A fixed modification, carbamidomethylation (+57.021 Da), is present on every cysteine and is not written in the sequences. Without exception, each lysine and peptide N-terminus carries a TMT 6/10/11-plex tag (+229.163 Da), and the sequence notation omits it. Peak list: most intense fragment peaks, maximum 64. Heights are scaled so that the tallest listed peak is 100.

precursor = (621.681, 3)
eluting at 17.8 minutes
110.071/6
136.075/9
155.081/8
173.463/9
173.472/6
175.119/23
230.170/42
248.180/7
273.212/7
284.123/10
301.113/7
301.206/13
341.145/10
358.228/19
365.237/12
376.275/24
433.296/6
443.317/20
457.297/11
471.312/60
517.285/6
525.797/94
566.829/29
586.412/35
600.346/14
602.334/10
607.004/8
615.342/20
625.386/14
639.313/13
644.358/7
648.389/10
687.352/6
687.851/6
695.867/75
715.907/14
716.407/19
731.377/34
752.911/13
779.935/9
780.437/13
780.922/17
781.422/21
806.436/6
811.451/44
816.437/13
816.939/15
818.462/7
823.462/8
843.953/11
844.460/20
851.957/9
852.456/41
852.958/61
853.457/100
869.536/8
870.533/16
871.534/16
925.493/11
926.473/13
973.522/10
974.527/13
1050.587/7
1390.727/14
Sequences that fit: no reliable match

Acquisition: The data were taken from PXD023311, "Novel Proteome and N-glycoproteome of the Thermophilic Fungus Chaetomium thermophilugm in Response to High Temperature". Sampled organism(s): Thermochaetoides thermophila. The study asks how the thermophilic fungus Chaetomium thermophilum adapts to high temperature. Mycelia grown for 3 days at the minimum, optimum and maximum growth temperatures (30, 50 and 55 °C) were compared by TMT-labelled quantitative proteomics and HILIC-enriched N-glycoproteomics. Mycelium ground in liquid nitrogen, phenol extraction, trypsin digestion, TMT-10plex labelling, high-pH reversed-phase fractionation; HILIC glycopeptide enrichment with PNGase F deglycosylation; nanoLC-MS/MS data-dependent acquisition on Orbitrap. Sample details: strain: CGMCC 3.17990; material: mycelium; medium: CCM medium; time: 3 days growth; temperature: 30, 50 and 55 °C mixed in one TMT set; fraction: 6. Enzymatic digestion was performed using trypsin. Acquisition details: instrument Q Exactive Plus, fragmentation HCD.